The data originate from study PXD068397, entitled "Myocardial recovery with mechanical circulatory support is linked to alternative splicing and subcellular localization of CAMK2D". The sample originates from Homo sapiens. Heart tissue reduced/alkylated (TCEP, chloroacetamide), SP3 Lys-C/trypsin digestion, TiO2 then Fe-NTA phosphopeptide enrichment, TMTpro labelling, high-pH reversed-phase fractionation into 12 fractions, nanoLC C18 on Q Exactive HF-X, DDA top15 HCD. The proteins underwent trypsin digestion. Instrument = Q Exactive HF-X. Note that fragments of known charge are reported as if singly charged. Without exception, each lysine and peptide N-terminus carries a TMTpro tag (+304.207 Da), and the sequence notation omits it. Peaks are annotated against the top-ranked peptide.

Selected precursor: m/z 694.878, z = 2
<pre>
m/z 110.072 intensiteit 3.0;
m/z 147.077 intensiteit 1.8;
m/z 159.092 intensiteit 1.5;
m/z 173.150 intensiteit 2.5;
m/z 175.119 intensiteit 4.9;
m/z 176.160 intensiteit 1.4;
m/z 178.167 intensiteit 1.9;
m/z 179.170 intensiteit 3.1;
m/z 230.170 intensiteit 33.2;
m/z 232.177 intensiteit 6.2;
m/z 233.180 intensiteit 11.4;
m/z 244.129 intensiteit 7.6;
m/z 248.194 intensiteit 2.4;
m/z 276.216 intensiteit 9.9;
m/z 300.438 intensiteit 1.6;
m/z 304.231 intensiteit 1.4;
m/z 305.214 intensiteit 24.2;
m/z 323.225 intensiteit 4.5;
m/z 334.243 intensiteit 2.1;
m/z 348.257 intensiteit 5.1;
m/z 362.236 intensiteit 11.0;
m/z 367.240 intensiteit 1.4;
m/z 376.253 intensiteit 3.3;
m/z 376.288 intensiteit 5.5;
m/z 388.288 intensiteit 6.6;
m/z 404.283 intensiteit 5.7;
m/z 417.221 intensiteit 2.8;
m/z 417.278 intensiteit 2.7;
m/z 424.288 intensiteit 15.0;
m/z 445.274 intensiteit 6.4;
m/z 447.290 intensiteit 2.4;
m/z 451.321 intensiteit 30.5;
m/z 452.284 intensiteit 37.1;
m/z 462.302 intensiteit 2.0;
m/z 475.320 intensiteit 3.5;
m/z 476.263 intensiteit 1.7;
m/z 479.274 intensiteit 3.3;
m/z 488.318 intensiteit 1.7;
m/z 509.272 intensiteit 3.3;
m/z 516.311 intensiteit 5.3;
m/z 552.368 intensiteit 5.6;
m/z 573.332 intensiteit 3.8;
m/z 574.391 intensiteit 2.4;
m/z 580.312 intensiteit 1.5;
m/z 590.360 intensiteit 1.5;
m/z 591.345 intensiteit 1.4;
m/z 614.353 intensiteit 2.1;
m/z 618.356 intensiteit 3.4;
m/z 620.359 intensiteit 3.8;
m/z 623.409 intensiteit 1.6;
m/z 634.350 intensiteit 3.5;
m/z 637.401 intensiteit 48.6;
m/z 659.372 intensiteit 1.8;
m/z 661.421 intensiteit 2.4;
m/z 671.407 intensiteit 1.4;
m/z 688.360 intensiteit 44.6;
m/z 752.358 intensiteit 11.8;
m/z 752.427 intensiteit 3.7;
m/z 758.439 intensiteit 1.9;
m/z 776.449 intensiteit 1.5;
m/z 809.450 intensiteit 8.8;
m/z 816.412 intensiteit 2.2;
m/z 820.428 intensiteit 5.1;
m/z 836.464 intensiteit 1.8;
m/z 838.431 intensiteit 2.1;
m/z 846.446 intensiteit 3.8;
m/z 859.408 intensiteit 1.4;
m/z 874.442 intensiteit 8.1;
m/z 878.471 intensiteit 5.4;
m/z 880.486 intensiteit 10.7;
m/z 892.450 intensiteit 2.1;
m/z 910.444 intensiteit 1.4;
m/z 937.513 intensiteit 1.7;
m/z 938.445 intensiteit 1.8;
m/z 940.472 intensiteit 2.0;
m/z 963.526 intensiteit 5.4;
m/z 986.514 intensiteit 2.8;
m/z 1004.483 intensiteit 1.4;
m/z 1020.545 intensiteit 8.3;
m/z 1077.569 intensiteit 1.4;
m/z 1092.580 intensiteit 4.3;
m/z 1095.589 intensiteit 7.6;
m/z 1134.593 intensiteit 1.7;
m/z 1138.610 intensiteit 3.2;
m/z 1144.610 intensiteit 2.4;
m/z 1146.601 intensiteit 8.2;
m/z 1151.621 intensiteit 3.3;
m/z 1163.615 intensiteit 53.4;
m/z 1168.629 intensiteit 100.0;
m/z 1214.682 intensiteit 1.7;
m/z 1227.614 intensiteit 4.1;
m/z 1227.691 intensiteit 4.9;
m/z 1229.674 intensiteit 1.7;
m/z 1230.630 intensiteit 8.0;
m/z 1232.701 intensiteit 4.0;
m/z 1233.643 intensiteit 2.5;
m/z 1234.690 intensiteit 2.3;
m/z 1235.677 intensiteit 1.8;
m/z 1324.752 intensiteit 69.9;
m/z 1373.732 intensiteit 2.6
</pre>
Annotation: 451.321 y1; 637.401 y2; 752.427 y3; 809.450 y4; 880.486 y5; 362.236 b1; 509.272 b2; 580.312 b3; 752.358 b5; 938.445 b6; 963.526 y6-CH4SO; 445.274 b2-CH4SO; 516.311 b3-CH4SO; 573.332 b4-CH4SO; 688.360 b5-CH4SO; 874.442 b6-CH4SO; 334.243 a1; 910.444 a6; 159.092 imm(W); 305.214 tag ion
Putative IDs:
1) GM[Oxidation]AGDWK (99%)
Modifications: oxidation on M2
Elemental formula: C49[13C]14H99N11[15N]4O17S
Theoretical neutral mass: 1387.7415 Da
Bonds covered: 6 of 6
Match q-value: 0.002
Neutral mass: 1387.741 Da